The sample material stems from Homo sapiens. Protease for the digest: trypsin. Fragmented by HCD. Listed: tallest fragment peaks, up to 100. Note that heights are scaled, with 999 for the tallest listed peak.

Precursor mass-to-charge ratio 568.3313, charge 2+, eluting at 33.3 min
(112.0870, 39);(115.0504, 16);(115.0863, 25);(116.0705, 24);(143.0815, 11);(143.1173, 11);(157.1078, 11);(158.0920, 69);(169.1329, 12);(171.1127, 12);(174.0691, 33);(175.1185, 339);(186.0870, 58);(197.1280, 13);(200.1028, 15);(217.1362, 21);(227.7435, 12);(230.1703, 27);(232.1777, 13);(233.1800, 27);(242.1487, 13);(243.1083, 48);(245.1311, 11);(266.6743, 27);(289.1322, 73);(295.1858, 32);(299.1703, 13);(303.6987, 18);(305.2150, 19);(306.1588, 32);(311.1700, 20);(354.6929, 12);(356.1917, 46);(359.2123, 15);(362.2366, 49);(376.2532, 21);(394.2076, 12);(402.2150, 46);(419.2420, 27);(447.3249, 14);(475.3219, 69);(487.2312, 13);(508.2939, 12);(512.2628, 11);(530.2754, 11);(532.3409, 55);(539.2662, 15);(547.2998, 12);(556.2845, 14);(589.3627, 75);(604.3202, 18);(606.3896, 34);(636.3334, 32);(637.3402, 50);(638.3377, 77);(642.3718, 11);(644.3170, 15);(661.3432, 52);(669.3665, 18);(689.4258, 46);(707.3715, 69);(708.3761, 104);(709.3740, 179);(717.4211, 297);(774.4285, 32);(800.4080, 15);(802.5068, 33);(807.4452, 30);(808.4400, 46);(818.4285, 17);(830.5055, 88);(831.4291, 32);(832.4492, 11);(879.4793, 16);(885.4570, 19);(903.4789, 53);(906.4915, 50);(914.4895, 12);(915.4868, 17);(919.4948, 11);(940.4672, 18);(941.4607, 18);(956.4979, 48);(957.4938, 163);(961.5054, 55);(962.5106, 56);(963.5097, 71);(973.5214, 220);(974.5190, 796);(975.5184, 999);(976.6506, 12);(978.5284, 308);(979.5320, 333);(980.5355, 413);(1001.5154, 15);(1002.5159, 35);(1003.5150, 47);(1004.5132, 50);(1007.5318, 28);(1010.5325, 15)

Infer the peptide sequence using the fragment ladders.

Charge 2+ and m/z 568.3313 put the neutral mass of the precursor at 1134.648 Da.

With water plus a proton (19.018) as the starting point, the y ladder from the C-terminus reads:
y1 175.1185: +156.1007 = R
y2 306.1588: +131.0403 = M
y3 419.2420: +113.0832 = L/I
y4 547.2998: +128.0578 = Q
y5 604.3202: +57.0204 = G
y6 661.3432: +57.0230 = G
y7 774.4285: +113.0853 = L/I
What remains between the final y ion and the whole peptide (MH+)? 361.23 = G with the terminal +304.21

b series, N-terminal end first, starting from the mass of a proton (1.007):
b1 362.2366: +361.2293 = G with the terminal +304.21
b2 475.3219: +113.0853 = L/I
b3 532.3409: +57.0190 = G
b4 589.3627: +57.0218 = G
b5 717.4211: +128.0584 = Q
b6 830.5055: +113.0844 = L/I
Last b -> MH+ - H2O (whole peptide): 287.14 = perhaps M + R, or T + W (order unknown)

[TMTpro]-GLGGQLMR, calculated mass 1134.650 Da, is the peptide that was matched. The ladders do not distinguish L from I.

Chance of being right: 0.99
Peaks accounted for: 112.0870 is immonium R-NH3, 157.1078 is y(1)-H2O, 158.0920 is y(1)-NH3, 175.1185 is y(1), 243.1083 is internal GGQ, 289.1322 is y(2)-NH3, 299.1703 is internal GQL, 305.2150 is cleaved tag, 306.1588 is y(2), 356.1917 is internal LGGQ, 362.2366 is b(1), 402.2150 is y(3)-NH3, 419.2420 is y(3), 447.3249 is a(2), 475.3219 is b(2), 530.2754 is y(4)-NH3, 532.3409 is b(3), 547.2998 is y(4), 589.3627 is b(4), 604.3202 is y(5), 644.3170 is y(6)-NH3, 661.3432 is y(6), 689.4258 is a(5), 717.4211 is b(5), 774.4285 is y(7), 802.5068 is a(6), 830.5055 is b(6)